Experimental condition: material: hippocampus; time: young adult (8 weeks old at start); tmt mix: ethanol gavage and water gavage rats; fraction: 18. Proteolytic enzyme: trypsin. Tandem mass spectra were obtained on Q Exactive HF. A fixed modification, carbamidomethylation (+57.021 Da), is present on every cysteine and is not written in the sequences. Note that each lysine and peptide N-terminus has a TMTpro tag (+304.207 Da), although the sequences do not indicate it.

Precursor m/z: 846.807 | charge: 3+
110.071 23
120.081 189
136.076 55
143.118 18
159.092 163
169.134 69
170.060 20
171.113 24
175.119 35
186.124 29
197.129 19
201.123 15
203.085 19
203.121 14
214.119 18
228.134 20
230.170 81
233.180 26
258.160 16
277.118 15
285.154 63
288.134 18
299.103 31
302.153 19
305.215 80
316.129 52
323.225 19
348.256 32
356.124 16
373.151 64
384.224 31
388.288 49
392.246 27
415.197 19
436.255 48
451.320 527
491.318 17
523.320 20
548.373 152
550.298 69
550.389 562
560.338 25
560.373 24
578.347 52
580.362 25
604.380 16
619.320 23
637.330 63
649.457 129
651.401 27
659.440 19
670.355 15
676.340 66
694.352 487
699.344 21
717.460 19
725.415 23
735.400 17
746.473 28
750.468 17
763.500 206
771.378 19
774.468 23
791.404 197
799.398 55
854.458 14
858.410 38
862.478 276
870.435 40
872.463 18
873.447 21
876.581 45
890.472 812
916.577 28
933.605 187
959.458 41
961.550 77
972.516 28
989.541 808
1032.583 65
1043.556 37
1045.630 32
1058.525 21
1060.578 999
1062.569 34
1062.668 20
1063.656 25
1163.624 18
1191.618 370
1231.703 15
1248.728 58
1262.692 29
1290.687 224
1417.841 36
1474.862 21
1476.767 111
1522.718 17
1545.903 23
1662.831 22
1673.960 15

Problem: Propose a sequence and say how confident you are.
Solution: MNSGPVVAMVWEGLNVVK (99%)

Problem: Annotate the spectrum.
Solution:
143.118	int VA-28
159.092	imm(W)
169.134	int PV-28
171.113	int VA
186.124	int NV-28
197.129	int PV
203.085	int AM
214.119	int NV
228.134	int LN
285.154	int GLN
288.134	int WE-28
302.153	int VAM
305.215	intact tag
316.129	int WE
373.151	int WEG
384.224	int GLNV
415.197	int VWE
436.255	b1
451.320	y1
550.298	b2
550.389	y2
619.320	b3-18
637.330	b3
649.457	y3
676.340	b4-18
694.352	b4
746.473	y4-17
763.500	y4
791.404	b5
862.478	a6
872.463	b6-18
873.447	b6-17
876.581	y5
890.472	b6
916.577	y6-17
933.605	y6
961.550	a7
972.516	b7-17
989.541	b7
1032.583	a8
1043.556	b8-17
1045.630	y7-17
1060.578	b8
1163.624	a9
1191.618	b9
1231.703	y8-17
1248.728	y8
1262.692	a10
1290.687	b10
1476.767	b11
1662.831	b13